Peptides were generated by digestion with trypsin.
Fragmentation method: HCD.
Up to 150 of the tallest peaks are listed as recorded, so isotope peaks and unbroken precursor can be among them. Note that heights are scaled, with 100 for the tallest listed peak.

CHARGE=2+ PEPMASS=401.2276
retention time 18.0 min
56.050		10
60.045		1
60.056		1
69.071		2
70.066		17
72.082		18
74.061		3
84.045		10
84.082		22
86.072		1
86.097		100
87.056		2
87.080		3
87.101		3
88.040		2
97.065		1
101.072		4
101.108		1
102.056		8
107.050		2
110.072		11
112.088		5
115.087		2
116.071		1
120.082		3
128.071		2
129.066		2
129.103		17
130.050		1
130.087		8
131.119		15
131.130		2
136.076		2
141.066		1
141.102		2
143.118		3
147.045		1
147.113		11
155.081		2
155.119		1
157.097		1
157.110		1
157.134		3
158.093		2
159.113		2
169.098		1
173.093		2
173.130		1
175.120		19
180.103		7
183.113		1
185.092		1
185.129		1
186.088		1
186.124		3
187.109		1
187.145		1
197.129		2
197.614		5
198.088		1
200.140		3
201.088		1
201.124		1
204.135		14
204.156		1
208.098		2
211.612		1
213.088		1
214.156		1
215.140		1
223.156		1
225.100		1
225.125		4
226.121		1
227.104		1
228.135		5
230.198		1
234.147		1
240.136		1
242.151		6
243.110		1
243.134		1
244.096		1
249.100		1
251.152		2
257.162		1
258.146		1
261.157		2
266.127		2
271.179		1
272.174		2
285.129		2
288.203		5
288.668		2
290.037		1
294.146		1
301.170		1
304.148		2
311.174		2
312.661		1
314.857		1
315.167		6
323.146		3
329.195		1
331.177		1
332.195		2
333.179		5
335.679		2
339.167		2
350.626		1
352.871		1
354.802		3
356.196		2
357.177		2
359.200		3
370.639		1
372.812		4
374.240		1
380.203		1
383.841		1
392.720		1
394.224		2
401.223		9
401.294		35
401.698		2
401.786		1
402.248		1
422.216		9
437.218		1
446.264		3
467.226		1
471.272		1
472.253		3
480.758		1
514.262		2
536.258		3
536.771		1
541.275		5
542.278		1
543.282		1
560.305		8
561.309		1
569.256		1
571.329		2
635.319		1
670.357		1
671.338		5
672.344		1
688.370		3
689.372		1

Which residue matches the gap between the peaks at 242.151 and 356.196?
It works out to 114.045, which fits asparagine (N) (residue mass 114.043).

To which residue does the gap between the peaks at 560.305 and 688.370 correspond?
The spacing comes out at 128.065. That corresponds to glutamine (Q), residue mass 128.059.

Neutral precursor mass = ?
In daltons, 800.441, from (m/z − 1.00728) × 2.

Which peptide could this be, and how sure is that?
{"LQNLEGK": "99%"}

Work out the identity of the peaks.
* 86.097 = imm(L/I)
* 84.082 = imm(K-NH3)
* 129.103 = y1-H2O
* 204.135 = y2
* 147.113 = y1
* 84.045 = imm(E-H2O)
* 560.305 = y5
* 102.056 = imm(E)
* 130.087 = y1-NH3
* 315.167 = y3-H2O
* 242.151 = b2
* 333.179 = y3
* 671.338 = y6-NH3
* 101.072 = imm(Q)
* 225.125 = b2-NH3
* 87.101 = imm(L/I) 13C
* 446.264 = y4
* 688.370 = y6
* 186.124 = y2-H2O
* 357.177 = internal NLE
* 335.679 = y6-H2O²⁺
* 339.167 = b3-NH3
* 87.056 = imm(N)
* 356.196 = b3
* 561.309 = y5 13C
* 670.357 = y6-H2O
* 672.344 = y6-NH3 13C
* 187.109 = y2-NH3
* 101.108 = imm(K)
* 214.156 = a2
* 689.372 = y6 13C
* 392.720 = parent-NH3²⁺

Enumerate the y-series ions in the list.
y1, y2, y3, y4, y5 and y6.

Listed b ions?
b2 and b3.